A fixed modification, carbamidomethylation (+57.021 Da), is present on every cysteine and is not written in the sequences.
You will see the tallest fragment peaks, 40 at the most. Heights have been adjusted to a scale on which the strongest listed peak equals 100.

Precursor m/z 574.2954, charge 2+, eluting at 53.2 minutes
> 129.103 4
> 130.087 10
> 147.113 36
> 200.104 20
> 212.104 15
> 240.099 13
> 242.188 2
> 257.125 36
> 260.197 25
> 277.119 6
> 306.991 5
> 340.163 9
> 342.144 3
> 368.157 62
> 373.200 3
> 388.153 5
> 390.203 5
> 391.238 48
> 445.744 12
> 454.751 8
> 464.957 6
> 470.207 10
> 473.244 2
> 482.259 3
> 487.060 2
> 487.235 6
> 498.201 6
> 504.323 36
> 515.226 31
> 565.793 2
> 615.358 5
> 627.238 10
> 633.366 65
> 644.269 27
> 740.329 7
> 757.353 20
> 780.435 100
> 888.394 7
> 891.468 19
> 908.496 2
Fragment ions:
147.113: y1
260.197: y2
391.238: y3
504.323: y4
633.366: y5
780.435: y6
908.496: y7
454.751: y7^2
240.099: b3
368.157: b4
515.226: b5
644.269: b6
757.353: b7
888.394: b8
129.103: y1-H2O
130.087: y1-NH3
242.188: y2-H2O
615.358: y5-H2O
891.468: y7-NH3
445.744: y7-H2O^2
498.201: b5-NH3
627.238: b6-NH3
740.329: b7-NH3
212.104: a3
340.163: a4
487.235: a5
200.104: internal-AQ
257.125: internal-GAQ
277.119: internal-FE
390.203: internal-FEI
Match: [Gln->pyro-Glu]-QGAQFEIMLK [0.99]
Modified residues: cyclisation to pyroglutamate on the N-terminus; Formula: C52H82N12O15S; Error: +1.7 ppm; Explained intensity: 94%; Bond coverage: 7 of 9; Source protein: Splicing factor, suppressor of white-apricot homolog (SFSWAP, Q12872); Position in protein: 222-231; Neutral mass: 1146.576 Da; Stretches of unproven order: Q1-A3

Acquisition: The origin of the sample is Homo sapiens. Digested with trypsin. The spectra were recorded with HCD fragmentation.